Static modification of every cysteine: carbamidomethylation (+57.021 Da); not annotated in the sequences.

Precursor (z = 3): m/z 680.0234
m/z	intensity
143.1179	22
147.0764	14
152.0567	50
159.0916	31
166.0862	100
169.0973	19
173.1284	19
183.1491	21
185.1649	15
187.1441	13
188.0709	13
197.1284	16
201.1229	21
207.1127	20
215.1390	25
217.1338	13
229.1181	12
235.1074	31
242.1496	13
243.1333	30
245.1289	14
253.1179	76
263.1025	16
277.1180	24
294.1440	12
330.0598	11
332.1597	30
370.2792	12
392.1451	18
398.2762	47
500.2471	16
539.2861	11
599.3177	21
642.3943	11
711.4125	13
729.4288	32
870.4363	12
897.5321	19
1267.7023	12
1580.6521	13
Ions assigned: 166.0862 = y1, 253.1179 = y2, 398.2762 = b4, 642.3943 = b6, 729.4288 = b7, 1267.7023 = b13, 235.1074 = y2-18, 711.4125 = b7-18, 370.2792 = a4, 332.1597 = int. PFS, 392.1451 = int. DFE, 500.2471 = int. PFSPA, 539.2861 = int. PAVGVD, 599.3177 = int. PFSPAV
Potential peptides: {"KVAVPFSPAVGVDFELESF": "90%"}
Error: +1.2 ppm | Matched intensity: 47% | Bond coverage: 6 of 18 | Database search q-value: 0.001 | Protein match: Carboxypeptidase E (Cpe, Q00493) | Position in protein: 434-452 | Taxon: Mus musculus | Precursor neutral mass: 2037.048 Da

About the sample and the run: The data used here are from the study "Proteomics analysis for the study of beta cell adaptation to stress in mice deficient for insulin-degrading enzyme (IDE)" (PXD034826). Biological source: Mus musculus. The sample: strain: NOD; material: pancreatic islets. Digestion: trypsin. The mass spectrometer used for acquisition was timsTOF. Fragment peaks have been charge-reduced to 1+ wherever their charge could be determined.